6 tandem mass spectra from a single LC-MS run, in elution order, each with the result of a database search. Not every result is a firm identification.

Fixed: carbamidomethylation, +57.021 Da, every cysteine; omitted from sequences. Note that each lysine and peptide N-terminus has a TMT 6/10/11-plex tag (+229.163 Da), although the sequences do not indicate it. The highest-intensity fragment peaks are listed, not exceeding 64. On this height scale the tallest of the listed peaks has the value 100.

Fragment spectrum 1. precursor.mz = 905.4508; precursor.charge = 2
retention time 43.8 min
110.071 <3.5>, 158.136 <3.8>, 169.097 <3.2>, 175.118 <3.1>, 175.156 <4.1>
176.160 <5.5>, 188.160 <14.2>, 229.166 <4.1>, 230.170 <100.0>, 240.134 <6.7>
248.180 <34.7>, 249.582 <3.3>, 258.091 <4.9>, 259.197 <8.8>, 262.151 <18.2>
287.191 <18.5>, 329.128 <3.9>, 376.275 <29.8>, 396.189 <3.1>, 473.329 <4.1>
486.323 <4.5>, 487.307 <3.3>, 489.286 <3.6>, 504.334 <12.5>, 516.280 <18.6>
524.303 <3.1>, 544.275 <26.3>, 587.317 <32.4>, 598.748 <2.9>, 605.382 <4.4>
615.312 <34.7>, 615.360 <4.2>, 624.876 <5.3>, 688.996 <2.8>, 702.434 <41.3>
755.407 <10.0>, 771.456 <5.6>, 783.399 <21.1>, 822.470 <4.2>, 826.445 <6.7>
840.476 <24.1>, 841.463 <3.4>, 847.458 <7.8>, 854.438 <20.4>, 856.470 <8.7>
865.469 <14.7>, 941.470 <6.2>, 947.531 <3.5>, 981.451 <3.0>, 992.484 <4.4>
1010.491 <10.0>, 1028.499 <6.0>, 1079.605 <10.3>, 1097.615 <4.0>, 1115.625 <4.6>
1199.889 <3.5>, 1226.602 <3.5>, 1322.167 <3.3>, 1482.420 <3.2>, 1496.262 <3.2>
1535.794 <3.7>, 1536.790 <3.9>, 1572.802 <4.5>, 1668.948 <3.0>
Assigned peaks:
y1 +K: 376.275
y2 +Q: 504.334
y3 +T: 605.382
y4 +P: 702.434
b1 +G: 287.191
b3 +PC: 544.275
b4 +A: 615.312
b6 +PA: 783.399
b7 +A: 854.438
b8 +S: 941.470
y2-H2O: 486.323
y2-NH3: 487.307
y5-H3PO4: 771.456
y9-H3PO4: 1097.615
b9-H3PO4: 1010.491
a1: 259.197
a3: 516.280
a4: 587.317
a6: 755.407
a7: 826.445
precursor-H3PO4++: 856.470
APA internal: 240.134
PCA internal: 329.128
whole tag: 230.170
Call: GPCAPAASS[+79.9663]PTQK
Probability: 99%

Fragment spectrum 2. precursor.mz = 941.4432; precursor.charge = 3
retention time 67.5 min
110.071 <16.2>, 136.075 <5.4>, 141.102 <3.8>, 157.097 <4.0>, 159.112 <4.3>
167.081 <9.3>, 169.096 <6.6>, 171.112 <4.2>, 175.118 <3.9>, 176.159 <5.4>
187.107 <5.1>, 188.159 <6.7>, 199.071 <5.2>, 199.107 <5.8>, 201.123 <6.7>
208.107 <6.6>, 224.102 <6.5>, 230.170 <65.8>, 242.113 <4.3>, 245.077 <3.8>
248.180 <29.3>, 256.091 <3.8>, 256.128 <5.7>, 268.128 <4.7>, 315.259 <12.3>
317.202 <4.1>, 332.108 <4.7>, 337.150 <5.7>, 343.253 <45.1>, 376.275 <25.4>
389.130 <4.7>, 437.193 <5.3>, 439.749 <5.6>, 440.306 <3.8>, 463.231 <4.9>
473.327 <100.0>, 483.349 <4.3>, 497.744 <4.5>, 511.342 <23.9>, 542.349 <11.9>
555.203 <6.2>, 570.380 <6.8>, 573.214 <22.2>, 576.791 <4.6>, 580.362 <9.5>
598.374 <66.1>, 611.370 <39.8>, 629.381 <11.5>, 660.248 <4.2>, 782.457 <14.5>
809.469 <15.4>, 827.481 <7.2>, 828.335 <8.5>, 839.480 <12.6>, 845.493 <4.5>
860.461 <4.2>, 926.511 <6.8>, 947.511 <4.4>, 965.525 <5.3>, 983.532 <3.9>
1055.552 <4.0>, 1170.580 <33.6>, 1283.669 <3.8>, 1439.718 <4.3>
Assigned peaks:
y1 +K: 376.275
y2 +P: 473.327
y6++: 463.231
b1 +L: 343.253
b2 +P: 440.306
b3 +A: 511.342
b4 +S: 598.374
b6 +PS: 782.457
b7 +G: 839.480
b8 +S: 926.511
b9 +E: 1055.552
b10 +D: 1170.580
b11 +L: 1283.669
y3-H3PO4: 542.349
y4-H3PO4: 629.381
y6-H3PO4: 827.481
y7-H3PO4++: 497.744
b4-H2O: 580.362
b13-H2O: 1439.718
a1: 315.259
a3: 483.349
a4: 570.380
PA-CO internal: 141.102
SV-CO internal: 159.112
PA internal: 169.096
PT-CO internal: 171.112
SV internal: 187.107
PT internal: 199.107
LS internal: 201.123
PSG-H2O internal: 224.102
PSG internal: 242.113
ED internal: 245.077
PAS internal: 256.128
SED internal: 332.108
GSED internal: 389.130
PSGSED internal: 573.214
whole tag: 230.170
Call: LPASPSGSEDLSSVSSS[+79.9663]PTSS[+79.9663]PK
Probability: 60%
Also possible: LPASPSGSEDLSSVS[+79.9663]SSPTSS[+79.9663]PK (10%); LPASPSGSEDLSSVSS[+79.9663]SPTSS[+79.9663]PK (10%); LPASPSGSEDLSS[+79.9663]VSSSPTSS[+79.9663]PK (5%); something unlisted (15%)

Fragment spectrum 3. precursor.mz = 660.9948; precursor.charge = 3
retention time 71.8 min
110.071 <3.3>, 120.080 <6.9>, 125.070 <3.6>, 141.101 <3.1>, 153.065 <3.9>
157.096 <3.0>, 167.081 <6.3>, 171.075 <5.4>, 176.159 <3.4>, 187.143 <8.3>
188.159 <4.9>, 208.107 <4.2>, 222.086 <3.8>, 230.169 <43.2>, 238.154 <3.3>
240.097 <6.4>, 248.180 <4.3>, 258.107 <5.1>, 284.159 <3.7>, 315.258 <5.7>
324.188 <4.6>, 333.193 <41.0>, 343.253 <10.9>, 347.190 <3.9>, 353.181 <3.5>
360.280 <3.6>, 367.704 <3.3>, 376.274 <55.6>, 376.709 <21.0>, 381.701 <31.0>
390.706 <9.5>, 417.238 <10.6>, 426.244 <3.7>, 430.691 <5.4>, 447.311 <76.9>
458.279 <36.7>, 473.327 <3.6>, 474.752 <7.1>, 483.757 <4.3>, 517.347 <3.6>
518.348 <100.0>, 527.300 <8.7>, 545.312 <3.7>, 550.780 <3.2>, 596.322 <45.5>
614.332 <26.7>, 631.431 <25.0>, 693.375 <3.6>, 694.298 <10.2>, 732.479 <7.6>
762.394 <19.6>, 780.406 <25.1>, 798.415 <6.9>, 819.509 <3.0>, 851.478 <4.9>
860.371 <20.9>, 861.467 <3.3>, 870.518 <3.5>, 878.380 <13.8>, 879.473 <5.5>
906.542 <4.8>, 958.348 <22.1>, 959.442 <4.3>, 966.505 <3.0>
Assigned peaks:
y1 +K: 376.274
y2 +A: 447.311
y3 +A: 518.348
y4 +L: 631.431
y5 +T: 732.479
y6 +S: 819.509
y7 +S: 906.542
b1 +L: 343.253
b2 +D: 458.279
b3 +S: 545.312
b3-H2O: 527.300
b4-H3PO4: 614.332
b4-H2O: 694.298
b6-H3PO4: 878.380
b6-H2O: 958.348
a1: 315.258
whole tag: 230.169
Call: LDSS[+79.9663]PS[+79.9663]VSSTLAAK
Probability: 65%
Also possible: LDSS[+79.9663]PSVS[+79.9663]STLAAK (25%)

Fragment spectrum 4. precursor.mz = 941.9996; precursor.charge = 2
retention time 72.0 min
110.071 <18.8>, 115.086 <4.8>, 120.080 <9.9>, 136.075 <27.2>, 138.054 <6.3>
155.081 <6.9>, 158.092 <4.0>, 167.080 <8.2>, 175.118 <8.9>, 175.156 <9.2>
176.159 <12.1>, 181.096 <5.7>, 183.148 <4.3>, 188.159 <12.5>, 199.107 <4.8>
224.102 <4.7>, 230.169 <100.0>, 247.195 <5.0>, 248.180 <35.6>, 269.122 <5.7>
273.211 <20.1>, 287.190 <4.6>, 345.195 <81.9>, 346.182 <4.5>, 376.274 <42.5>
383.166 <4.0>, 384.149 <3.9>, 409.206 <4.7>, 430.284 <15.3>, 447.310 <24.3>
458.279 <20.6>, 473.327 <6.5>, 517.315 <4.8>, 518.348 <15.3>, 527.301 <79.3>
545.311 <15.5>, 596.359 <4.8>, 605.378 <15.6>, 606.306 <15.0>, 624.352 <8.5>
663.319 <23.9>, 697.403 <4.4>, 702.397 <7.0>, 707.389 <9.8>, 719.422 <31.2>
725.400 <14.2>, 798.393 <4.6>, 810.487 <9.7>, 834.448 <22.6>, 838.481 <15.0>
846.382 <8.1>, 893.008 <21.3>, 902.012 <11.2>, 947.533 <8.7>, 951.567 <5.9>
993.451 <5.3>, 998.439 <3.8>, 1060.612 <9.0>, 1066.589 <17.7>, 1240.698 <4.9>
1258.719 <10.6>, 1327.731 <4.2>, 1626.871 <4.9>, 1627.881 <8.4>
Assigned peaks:
y1 +K: 376.274
y2 +A: 447.310
y3 +A: 518.348
y4 +S: 605.378
y5 +N: 719.422
y6 +D: 834.448
y7 +I: 947.533
y8 +L: 1060.612
y10 +PT: 1258.719
b1 +D: 345.195
b2 +L: 458.279
y5-NH3: 702.397
y10-H2O: 1240.698
y11-H3PO4: 1327.731
b3-H3PO4: 527.301
b4-H3PO4: 624.352
b5-H3PO4: 725.400
b6-H3PO4: 838.481
b7-H3PO4: 951.567
b8-H3PO4: 1066.589
a2: 430.284
precursor-H3PO4++: 893.008
PT-H2O internal: 181.096
PT internal: 199.107
whole tag: 230.169
Call: DLS[+79.9663]PTLIDNSAAK
Probability: 65%
Also possible: DLSPT[+79.9663]LIDNSAAK (35%)

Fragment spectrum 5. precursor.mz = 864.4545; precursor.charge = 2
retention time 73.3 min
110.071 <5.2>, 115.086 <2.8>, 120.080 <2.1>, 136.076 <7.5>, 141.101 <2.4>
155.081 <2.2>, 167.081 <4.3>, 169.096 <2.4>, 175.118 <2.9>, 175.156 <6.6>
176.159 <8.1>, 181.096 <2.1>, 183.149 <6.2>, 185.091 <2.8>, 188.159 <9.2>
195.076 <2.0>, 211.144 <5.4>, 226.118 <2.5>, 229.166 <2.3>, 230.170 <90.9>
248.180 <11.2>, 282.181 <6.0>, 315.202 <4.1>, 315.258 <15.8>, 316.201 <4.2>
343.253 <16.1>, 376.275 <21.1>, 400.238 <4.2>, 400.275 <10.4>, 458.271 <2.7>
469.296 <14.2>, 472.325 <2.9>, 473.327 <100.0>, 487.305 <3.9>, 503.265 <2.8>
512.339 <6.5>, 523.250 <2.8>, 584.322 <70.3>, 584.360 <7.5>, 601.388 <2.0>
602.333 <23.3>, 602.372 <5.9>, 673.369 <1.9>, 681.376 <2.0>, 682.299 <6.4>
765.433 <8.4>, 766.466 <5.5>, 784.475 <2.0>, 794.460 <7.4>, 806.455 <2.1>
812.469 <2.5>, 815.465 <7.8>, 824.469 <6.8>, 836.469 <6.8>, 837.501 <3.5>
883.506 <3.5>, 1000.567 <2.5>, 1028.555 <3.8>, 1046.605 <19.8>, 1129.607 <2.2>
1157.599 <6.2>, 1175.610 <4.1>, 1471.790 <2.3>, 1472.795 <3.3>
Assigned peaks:
y1 +K: 376.275
y2 +P: 473.327
y3 +E: 602.372
y4 +Y: 765.433
y5 +A: 836.469
y7 +PL: 1046.605
b1 +I: 343.253
b2 +G: 400.275
b4 +S[+79.9663]D: 682.299
y3-H2O: 584.360
b3-H3PO4: 469.296
b4-H3PO4: 584.322
b5-H3PO4: 681.376
b6-H3PO4: 794.460
b8-H3PO4: 1028.555
b9-H3PO4: 1157.599
a1: 315.258
precursor-H3PO4++: 815.465
PL-CO internal: 183.149
PL internal: 211.144
PLA internal: 282.181
Imm-Y: 136.076
whole tag: 230.170
Call: IGS[+79.9663]DPLAYEPK
Probability: 99%

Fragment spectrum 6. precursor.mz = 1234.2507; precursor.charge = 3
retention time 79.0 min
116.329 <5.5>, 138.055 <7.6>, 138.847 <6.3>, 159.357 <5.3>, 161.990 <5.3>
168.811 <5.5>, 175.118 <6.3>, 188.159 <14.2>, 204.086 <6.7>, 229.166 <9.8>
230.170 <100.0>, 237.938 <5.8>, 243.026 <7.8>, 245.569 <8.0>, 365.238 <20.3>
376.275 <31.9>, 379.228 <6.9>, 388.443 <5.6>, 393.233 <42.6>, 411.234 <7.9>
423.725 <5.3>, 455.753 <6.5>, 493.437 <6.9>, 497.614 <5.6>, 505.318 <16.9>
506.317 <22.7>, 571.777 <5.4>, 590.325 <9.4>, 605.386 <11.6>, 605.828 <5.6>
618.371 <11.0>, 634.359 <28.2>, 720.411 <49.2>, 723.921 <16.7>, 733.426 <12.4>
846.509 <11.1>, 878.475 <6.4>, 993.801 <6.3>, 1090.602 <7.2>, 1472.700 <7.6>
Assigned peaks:
y1 +K: 376.275
y2 +E: 505.318
y3 +E: 634.359
y4 +V: 733.426
y5 +L: 846.509
b1 +Y: 393.233
b2 +L: 506.317
b3 +V: 605.386
b4 +D: 720.411
b6 +GT: 878.475
b7++ +K: 618.371
b9++ +PN: 723.921
a1: 365.238
whole tag: 230.170
Call: YLVDGTKPNAGSEEIS[+79.9663]S[+79.9663]EDDELVEEK
Probability: 35%
Also possible: YLVDGTKPNAGS[+79.9663]EEISS[+79.9663]EDDELVEEK (30%); YLVDGTKPNAGS[+79.9663]EEIS[+79.9663]SEDDELVEEK (30%)

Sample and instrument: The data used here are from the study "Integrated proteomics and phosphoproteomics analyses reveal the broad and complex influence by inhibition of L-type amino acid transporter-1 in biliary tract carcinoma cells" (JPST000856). Source organism: Homo sapiens. Experimental condition: strain: KKU-213; material: biliary tract cancer cells; extract: IMAC phosphopeptide enrichment. The protease here was trypsin. The instrument was Q Exactive.